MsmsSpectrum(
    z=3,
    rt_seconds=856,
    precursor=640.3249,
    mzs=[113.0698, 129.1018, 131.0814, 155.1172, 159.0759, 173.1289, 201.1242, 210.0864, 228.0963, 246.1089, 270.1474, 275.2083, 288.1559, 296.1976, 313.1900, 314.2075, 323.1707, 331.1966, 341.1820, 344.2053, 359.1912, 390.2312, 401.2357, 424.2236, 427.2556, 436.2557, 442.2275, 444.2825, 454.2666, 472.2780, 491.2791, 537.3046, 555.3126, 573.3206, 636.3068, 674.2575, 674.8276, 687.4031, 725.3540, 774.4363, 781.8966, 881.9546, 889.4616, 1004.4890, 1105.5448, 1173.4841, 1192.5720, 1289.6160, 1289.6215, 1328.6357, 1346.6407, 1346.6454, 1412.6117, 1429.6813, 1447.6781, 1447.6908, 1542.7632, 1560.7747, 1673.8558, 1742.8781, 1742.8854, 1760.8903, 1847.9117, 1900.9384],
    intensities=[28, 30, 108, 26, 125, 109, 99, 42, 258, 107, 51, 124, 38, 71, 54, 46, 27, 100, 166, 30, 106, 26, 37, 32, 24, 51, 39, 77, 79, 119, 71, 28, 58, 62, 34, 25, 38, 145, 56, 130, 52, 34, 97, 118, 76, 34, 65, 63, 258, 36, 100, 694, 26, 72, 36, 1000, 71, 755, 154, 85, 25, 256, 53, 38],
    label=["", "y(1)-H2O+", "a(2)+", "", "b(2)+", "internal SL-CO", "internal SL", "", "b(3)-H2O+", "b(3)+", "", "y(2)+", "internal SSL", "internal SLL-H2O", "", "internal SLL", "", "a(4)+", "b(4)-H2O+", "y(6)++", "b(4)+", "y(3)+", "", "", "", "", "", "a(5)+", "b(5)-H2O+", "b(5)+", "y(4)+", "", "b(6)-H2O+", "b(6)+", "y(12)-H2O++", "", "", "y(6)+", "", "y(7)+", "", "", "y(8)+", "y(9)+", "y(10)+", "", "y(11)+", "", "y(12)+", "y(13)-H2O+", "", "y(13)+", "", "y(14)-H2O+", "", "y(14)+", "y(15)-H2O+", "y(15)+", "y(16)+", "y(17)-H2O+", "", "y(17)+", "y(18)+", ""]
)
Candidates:
- ASSLLTGPSTDDSPVTDKK | 99%
Modifications: none
Chemical formula: C80H135N21O33
Calculated mass: 1917.9531 Da
Error: -0.1 ppm
Precursor neutral mass: 1917.953 Da
Residues the ladder does not order: P14-V15

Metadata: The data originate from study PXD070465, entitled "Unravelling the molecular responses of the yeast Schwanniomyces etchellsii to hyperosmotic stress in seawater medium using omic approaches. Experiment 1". Conditions of this sample: organism: Schwanniomyces etchellsii; strain: CECT 11406; material: yeast cells. The digest was prepared with trypsin. The instrument was TripleTOF 6600+.